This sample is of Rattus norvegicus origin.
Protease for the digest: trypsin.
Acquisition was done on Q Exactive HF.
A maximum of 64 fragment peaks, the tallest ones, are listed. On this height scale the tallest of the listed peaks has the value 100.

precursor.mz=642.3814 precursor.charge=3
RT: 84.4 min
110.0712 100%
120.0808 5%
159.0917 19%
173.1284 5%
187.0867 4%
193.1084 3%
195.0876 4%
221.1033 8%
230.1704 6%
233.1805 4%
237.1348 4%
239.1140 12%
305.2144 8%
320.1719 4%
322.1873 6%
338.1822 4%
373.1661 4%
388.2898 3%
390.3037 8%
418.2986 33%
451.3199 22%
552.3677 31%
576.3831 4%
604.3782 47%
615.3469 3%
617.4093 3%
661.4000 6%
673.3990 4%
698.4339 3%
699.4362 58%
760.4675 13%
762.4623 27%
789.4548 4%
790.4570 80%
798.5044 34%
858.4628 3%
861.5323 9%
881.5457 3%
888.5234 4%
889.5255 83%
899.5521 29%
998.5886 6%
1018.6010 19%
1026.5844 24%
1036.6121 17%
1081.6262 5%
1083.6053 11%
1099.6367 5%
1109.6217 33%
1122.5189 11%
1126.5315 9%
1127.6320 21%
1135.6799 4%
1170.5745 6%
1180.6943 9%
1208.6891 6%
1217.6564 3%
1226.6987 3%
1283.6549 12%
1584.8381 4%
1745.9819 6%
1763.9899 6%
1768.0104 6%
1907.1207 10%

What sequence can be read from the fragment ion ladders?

Precursor (3+) at m/z 642.3814: neutral mass 1924.122 Da.

y ions: C-terminus first, starting mass water plus a proton (19.018):
y1 451.3199: +432.3021 = K(+304.21)
y2 552.3677: +101.0478 = T
y3 699.4362: +147.0685 = F
y4 798.5044: +99.0682 = V
y5 899.5521: +101.0477 = T
y6 1036.6121: +137.0600 = H
y7 1135.6799: +99.0678 = V
MH+ exceeds the last y ion by 789.45, corresponding to residues not identified by this step

Reading from the N-terminal end, the b series starts at a proton (1.007):
b1 418.2986: +417.2913 = L/I with the terminal +304.21
b2 604.3782: +186.0796 = W
b3 790.4570: +186.0788 = W
b4 889.5255: +99.0685 = V
b5 1026.5844: +137.0589 = H
b6 1127.6320: +101.0476 = T
b7 1226.6987: +99.0667 = V
From: last b ion; to: whole peptide (MH+ - H2O); difference: 680.42 = residues not identified by this step

[+304.2071]-IWWVHTVFTK[+304.2071], calculated mass 1924.122 Da, is the peptide that was matched. Note that the steps do not separate L from I.

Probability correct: 0.99
Interpreted peaks: 110.0712: Imm-H | 889.5255: b4 | 790.4570: b3 | 699.4362: y3 | 604.3782: b2 | 798.5044: y4 | 1109.6217: b6-H2O | 418.2986: b1 | 552.3677: y2 | 899.5521: y5 | 762.4623: a3 | 1026.5844: b5 | 451.3199: y1 | 1127.6320: b6 | 1018.6010: y6-H2O | 159.0917: Imm-W | 1036.6121: y6 | 239.1140: int(HT) | 861.5323: a4 | 221.1033: int(HT-H2O) | 305.2144: cleaved tag | 390.3037: a1 | 1208.6891: b7-H2O | 998.5886: a5 | 120.0808: Imm-F | 1099.6367: a6 | 338.1822: int(VHT) | 576.3831: a2 | 237.1348: int(VH) | 320.1719: int(VHT-H2O) | 373.1661: int(WW) | 1135.6799: y7 | 881.5457: y5-H2O | 1226.6987: b7